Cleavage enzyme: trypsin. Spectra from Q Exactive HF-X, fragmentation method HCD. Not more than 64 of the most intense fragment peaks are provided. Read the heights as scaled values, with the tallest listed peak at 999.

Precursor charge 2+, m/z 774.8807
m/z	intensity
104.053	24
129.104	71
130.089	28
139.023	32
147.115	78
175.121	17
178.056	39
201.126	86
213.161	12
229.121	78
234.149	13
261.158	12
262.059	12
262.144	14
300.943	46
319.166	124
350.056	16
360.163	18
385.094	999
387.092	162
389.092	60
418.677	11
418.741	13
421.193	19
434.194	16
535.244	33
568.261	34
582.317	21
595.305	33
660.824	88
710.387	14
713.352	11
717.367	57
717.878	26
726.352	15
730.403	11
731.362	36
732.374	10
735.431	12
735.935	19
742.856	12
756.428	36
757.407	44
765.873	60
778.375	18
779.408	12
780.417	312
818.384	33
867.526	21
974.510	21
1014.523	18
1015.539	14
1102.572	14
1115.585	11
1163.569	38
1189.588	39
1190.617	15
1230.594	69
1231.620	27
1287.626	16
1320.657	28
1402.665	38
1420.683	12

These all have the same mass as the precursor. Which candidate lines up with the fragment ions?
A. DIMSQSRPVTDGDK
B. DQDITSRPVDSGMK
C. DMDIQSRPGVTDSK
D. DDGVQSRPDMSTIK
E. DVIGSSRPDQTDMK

Best fit: A

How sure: very strong, 99%
Marked peaks: 147.115 -> y1+ | 262.144 -> y2+ | 319.166 -> y3+ | 434.194 -> y4+ | 535.244 -> y5+ | 731.362 -> y7+ | 974.510 -> y9+ | 1102.572 -> y10+ | 1189.588 -> y11+ | 595.305 -> y11++ | 660.824 -> y12++ | 717.367 -> y13++ | 229.121 -> b2+ | 360.163 -> b3+ | 1014.523 -> b9+ | 1230.594 -> b11+ | 1287.626 -> b12+ | 129.104 -> y1-H2O+ | 130.089 -> y1-NH3+ | 713.352 -> y7-H2O+ | 201.126 -> a2+ | 765.873 -> precursor-H2O++ | 104.053 -> Imm-M